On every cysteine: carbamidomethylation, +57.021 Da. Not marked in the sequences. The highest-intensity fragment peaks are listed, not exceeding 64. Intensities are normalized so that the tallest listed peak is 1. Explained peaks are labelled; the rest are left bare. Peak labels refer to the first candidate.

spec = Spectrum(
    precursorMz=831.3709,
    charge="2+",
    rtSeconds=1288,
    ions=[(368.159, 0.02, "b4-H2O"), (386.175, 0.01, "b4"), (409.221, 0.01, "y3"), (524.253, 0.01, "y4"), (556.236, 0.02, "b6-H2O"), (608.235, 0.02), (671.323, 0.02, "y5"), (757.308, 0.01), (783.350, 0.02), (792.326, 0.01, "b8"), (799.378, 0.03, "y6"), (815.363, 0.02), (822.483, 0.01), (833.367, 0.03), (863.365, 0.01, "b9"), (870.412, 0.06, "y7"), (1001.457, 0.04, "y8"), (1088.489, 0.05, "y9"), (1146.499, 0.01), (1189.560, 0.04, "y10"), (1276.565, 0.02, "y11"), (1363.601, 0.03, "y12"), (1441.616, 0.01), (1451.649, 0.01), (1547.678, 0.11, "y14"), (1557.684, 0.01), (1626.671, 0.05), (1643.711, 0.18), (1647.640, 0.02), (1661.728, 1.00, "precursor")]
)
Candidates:
1. NPSSSTSMAQFDAYR: 99%
PTMs: none | Molecular formula: C69H104N20O26S | Calculated mass: 1660.7151 Da | Precursor mass error: +7.3 ppm | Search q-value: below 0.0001 | Measured neutral mass: 1660.727 Da | Residues whose order the peaks leave open: P2-S3, A13-R15

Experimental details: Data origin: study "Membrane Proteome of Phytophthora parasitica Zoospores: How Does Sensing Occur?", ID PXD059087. The sample derives from Phytophthora nicotianae. Conditions of this sample: material: zoospore flagella membrane fraction; time: zoospore stage; medium: V8 liquid medium, then 2% water agar for 7 days, zoospores released in water; extract: membrane-enriched (Mem-PER), SDS-PAGE gel band in-gel tryptic digest. Digestion of the proteins employed trypsin. Mass spectrometer: timsTOF Pro.